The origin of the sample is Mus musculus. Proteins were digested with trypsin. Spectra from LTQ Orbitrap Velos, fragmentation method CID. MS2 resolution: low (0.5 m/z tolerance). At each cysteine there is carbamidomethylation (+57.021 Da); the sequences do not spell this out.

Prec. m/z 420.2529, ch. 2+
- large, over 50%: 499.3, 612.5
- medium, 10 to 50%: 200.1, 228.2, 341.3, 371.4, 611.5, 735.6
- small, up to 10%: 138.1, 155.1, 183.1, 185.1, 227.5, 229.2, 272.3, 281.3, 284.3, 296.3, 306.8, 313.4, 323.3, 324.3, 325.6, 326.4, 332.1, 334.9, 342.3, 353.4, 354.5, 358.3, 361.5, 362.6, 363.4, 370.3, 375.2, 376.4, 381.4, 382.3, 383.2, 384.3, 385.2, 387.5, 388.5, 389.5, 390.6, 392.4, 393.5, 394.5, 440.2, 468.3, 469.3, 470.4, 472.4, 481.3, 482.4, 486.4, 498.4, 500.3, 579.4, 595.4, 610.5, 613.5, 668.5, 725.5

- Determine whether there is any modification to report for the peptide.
  Yes, it carries a heavy SILAC label on R7.

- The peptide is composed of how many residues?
  Residue count: 7.

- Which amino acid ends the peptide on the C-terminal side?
  Residue: arginine (R).

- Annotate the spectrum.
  [(200.1, "a(2)"), (228.2, "b(2)"), (284.3, "y(2)"), (306.8, "y(5)++"), (313.4, "a(3)"), (324.3, "b(3)-NH3"), (341.3, "b(3)"), (363.4, "y(6)++"), (371.4, "y(3)"), (469.3, "b(4)"), (470.4, "b(4) 13C"), (499.3, "y(4)"), (500.3, "y(4) 13C"), (612.5, "y(5)"), (613.5, "y(5) 13C")]

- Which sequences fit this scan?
  NLIQSVR[Label:13C(6)15N(4)]
Conf.: 0.99